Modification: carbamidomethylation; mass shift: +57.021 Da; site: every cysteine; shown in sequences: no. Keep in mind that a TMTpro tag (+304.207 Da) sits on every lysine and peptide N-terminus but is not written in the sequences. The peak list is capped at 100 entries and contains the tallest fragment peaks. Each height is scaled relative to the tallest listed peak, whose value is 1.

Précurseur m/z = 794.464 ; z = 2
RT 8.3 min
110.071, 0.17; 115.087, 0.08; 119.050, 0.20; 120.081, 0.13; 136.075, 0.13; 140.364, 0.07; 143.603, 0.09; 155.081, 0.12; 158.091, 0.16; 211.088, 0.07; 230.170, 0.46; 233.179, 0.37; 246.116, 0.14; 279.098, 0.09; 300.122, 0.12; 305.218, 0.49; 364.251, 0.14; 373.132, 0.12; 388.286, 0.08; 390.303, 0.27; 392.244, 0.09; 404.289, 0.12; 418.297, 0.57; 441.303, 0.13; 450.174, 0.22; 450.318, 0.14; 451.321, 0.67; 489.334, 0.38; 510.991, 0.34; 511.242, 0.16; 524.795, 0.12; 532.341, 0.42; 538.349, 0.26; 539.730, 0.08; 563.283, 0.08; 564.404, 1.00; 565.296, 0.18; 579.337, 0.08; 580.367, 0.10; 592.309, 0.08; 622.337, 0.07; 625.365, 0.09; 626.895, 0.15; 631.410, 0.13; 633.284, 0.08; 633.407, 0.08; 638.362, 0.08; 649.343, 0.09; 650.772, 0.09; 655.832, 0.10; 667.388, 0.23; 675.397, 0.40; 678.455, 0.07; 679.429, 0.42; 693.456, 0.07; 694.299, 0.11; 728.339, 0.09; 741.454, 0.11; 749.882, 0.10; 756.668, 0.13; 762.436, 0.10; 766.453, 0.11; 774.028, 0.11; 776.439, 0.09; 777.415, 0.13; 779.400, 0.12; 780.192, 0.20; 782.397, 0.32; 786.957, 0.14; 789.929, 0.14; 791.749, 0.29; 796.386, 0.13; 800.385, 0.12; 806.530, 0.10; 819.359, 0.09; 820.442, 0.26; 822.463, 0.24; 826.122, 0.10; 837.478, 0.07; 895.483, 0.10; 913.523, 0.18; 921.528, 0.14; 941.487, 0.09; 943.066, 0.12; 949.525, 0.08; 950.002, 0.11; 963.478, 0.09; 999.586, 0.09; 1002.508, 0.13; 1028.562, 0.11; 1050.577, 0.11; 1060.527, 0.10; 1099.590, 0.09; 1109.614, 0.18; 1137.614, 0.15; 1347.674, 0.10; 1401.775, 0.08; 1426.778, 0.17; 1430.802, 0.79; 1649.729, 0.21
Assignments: 451.321 -> y1 +K | 538.349 -> y2 +S | 667.388 -> y3 +E | 766.453 -> y4 +V | 913.523 -> y5 +F | 1028.562 -> y6 +D | 1099.590 -> y7 +A | 418.297 -> b1 +L | 489.334 -> b2 +A | 675.397 -> b4 +AD | 822.463 -> b5 +F | 921.528 -> b6 +V | 1050.577 -> b7 +E | 1137.614 -> b8 +S | 390.303 -> a1 | 1109.614 -> a8 | 120.081 -> F immonium
First choice: LAADFVESK
Conf.: secure, 99%
Mods: only the fixed ones | Theoretical neutral mass: 1586.9165 Da | Explained intensity: 24% | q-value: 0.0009 | Source protein: Albumin (ALB, P02768) | Position in protein: 329-337 | Protein's organism: Homo sapiens | Observed mass: 1586.913 Da | Order not fixed by the main ion series: none

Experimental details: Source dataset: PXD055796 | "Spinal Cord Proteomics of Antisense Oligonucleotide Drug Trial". The specimen is from Homo sapiens. Digestion of the proteins employed trypsin. MS/MS on Orbitrap Astral, fragmentation by HCD.